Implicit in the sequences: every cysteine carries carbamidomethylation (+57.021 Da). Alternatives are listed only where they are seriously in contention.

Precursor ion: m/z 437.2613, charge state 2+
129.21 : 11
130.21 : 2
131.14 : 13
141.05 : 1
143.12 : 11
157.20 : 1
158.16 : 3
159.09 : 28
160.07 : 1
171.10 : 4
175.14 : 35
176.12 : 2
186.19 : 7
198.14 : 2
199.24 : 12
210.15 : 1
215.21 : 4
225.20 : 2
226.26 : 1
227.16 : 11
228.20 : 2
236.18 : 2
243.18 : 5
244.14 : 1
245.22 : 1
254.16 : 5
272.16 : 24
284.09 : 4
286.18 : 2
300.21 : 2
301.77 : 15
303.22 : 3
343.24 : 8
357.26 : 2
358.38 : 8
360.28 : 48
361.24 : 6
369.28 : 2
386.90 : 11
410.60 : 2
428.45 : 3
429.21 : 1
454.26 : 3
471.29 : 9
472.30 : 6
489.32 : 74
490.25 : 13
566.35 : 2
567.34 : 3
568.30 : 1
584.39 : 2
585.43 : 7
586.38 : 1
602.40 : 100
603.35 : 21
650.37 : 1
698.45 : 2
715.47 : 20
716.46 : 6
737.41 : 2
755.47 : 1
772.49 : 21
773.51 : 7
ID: TGLLEGKR
Reliability: very strong
Theoretical neutral mass: 872.5080 Da; Precursor error: +0.1 ppm; Intensity explained: 81%; Backbone bonds with an ion: 7 of 7; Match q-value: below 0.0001; Protein: Enoyl-[acyl-carrier-protein] reductase [NADH] (inhA, P42829); Position in protein: 2-9; Measured neutral mass: 872.508 Da; Stretches of unproven order: none
What each peak is:
131.14	a2
158.16	y1-NH3
159.09	b2
175.14	y1
236.18	y4-H2O++
254.16	b3-H2O
272.16	b3
286.18	y2-NH3
301.77	y5++
303.22	y2
343.24	y3-NH3
358.38	y6++
360.28	y3
361.24	y3 13C
386.90	y7++
428.45	precursor-H2O++
471.29	y4-H2O
489.32	y4
490.25	y4 13C
585.43	y5-NH3
586.38	y5-NH3 13C
602.40	y5
603.35	y5 13C
715.47	y6
716.46	y6 13C
772.49	y7
773.51	y7 13C

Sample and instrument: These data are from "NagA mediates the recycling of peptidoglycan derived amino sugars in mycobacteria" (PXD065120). Sample organism: Mycolicibacterium smegmatis. Cells grown in 7H9 to OD600 0.8, lysed by lysozyme, bead-beating and sonication; proteins run briefly on SDS-PAGE, in-gel trypsin digestion; nanoLC on Orbitrap Fusion, HCD, label-free. The sample: material: whole cells; medium: Middlebrook 7H9; time: mid-exponential phase (OD600 0.8); genotype: wild type. Digestion enzyme: trypsin. Mass spectrometer: Orbitrap Fusion. Low-resolution MS/MS; allow 0.5 m/z on fragment masses.